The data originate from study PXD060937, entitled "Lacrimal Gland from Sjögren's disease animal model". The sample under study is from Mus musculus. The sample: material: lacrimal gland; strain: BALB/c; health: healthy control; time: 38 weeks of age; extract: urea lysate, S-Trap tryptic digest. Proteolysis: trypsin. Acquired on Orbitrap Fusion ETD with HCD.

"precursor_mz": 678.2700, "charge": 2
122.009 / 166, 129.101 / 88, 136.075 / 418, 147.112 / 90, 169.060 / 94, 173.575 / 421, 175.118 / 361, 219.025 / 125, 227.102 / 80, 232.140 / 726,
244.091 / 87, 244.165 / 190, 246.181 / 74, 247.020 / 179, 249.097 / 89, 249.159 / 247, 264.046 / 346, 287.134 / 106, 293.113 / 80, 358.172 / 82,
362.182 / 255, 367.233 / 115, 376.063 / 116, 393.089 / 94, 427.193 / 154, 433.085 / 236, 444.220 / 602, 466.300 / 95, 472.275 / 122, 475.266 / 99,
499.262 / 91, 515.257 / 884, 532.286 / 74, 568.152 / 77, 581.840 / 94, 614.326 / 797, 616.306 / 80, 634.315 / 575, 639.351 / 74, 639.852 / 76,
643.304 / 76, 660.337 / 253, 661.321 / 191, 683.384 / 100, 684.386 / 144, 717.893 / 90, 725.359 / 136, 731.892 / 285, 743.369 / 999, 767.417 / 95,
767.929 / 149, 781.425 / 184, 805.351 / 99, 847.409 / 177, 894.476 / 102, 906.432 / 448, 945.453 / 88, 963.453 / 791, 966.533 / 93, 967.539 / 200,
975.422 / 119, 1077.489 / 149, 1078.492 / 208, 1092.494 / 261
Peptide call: C(mmts)NEGYEVAPDGR
Posterior probability: 0.99
Modified residues: methylthio (MMTS) blocking on C1
Formula: C54H82N16O21S2
Calculated mass: 1354.5282 Da
Source protein: Fibrillin-1 (Fbn1, Q61554)
Taxon: Mus musculus
Observed mass: 1354.525 Da
Residues whose order the peaks leave open: C1-N2, P9-D10
Explained peaks: a1 = 122.009; immonium Y = 136.075; y1 = 175.118; y2 = 232.140; int NE = 244.091; b2-NH3 = 247.020; b2 = 264.046; int YE = 293.113; b3-NH3 = 376.063; b3 = 393.089; y4-NH3 = 427.193; b4-NH3 = 433.085; y4 = 444.220; y5 = 515.257; y6 = 614.326; y7-H2O = 725.359; y7 = 743.369; y8 = 906.432; y9 = 963.453; y10 = 1092.494